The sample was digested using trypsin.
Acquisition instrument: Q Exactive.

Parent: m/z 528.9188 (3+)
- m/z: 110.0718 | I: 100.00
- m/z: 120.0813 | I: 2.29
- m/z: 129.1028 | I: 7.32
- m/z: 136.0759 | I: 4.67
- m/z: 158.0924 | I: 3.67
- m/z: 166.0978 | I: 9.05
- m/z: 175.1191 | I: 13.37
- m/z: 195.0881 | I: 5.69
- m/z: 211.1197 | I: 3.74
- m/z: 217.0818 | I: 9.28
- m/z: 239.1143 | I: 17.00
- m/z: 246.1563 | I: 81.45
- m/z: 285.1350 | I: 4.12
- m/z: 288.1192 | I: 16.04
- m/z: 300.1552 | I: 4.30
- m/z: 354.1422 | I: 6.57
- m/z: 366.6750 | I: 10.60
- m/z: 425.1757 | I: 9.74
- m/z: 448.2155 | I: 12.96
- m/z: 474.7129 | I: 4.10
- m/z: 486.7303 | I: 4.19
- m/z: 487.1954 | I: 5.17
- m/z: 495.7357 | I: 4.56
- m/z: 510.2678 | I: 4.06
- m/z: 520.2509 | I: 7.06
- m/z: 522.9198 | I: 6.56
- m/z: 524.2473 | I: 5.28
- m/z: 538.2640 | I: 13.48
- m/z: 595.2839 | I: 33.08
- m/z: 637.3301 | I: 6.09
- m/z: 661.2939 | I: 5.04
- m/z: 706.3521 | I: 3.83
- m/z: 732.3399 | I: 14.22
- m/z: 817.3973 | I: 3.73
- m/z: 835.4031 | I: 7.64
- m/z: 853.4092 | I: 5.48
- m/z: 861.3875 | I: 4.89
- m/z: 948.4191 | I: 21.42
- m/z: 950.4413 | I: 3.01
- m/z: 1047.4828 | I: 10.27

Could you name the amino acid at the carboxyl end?
Arginine, written R.

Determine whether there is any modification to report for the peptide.
No, there is none to report.

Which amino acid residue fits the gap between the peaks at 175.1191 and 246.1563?
The gap is 71.0372, which matches alanine (A), residue mass 71.0371.

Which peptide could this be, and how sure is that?
HTDAIVSEHFSDAR, probability 99%

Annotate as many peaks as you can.
110.0718 H immonium; 120.0813 F immonium; 158.0924 y1-NH3; 175.1191 y1; 211.1197 a2; 217.0818 TD internal; 239.1143 b2; 246.1563 y2; 285.1350 HF internal; 288.1192 TDA internal; 300.1552 DAI internal; 354.1422 b3; 366.6750 y6++; 425.1757 b4; 448.2155 y4; 474.7129 y8++; 486.7303 b9-H2O++; 487.1954 HFSD internal; 495.7357 b9++; 510.2678 a5; 520.2509 b5-H2O; 522.9198 precursor-H2O+++; 524.2473 y9++; 538.2640 b5; 595.2839 y5; 637.3301 b6; 661.2939 b12-H2O++; 706.3521 b7-H2O; 732.3399 y6; 835.4031 b8-H2O; 853.4092 b8; 861.3875 y7; 948.4191 y8; 1047.4828 y9

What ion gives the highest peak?
The signal at m/z 110.0718 is annotated H immonium: the immonium ion of histidine.

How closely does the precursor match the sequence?
Calculation gives m/z 528.9182, hence an error of +1.1 ppm.